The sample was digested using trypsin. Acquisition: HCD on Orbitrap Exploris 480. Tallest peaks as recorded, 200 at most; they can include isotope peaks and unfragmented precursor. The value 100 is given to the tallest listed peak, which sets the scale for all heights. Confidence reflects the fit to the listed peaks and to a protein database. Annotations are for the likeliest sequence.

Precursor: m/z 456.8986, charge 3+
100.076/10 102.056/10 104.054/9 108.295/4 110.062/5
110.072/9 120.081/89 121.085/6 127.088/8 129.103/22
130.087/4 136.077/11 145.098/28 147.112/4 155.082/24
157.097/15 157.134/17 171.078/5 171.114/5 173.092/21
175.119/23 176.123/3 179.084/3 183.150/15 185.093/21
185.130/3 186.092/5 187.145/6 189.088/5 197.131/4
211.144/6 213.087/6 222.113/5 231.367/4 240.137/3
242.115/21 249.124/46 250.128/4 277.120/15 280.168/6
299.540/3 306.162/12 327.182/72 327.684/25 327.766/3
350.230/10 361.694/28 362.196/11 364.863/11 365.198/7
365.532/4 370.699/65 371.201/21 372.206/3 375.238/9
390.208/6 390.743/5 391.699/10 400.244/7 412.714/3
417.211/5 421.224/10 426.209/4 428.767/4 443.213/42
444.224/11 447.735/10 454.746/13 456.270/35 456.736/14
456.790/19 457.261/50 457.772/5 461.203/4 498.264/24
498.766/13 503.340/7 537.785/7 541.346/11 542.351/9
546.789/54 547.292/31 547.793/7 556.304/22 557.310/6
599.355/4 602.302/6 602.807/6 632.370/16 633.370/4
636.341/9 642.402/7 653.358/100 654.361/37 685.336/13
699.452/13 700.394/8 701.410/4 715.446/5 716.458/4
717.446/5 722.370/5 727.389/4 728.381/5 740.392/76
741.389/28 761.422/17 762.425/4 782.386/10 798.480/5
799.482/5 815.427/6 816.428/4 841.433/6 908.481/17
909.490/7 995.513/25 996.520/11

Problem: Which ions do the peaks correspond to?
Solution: [(175.119, "y1 +R"), (375.238, "y3 +LS"), (503.340, "y4 +K"), (632.370, "y5 +E"), (761.422, "y6 +E"), (908.481, "y7 +F"), (454.746, "y7++"), (995.513, "y8 +S"), (498.264, "y8++"), (546.789, "y9++ +P"), (364.863, "y9+++"), (277.120, "b2 +FE"), (461.203, "b4 +PS"), (537.785, "y9-H2O++"), (602.302, "y10-H2O++"), (602.807, "y10-NH3++"), (249.124, "a2"), (102.056, "immonium E"), (120.081, "immonium F"), (121.085, "immonium F M+1"), (176.123, "y1 M+1"), (250.128, "a2 M+1"), (365.198, "y9+++ M+1"), (365.532, "y9+++ M+2"), (498.766, "y8++ M+1"), (547.292, "y9++ M+1"), (547.793, "y9++ M+2"), (633.370, "y5 M+1"), (762.425, "y6 M+1"), (909.490, "y7 M+1"), (996.520, "y8 M+1")]

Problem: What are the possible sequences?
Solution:
#1 FEPSFEEKLSR | 99%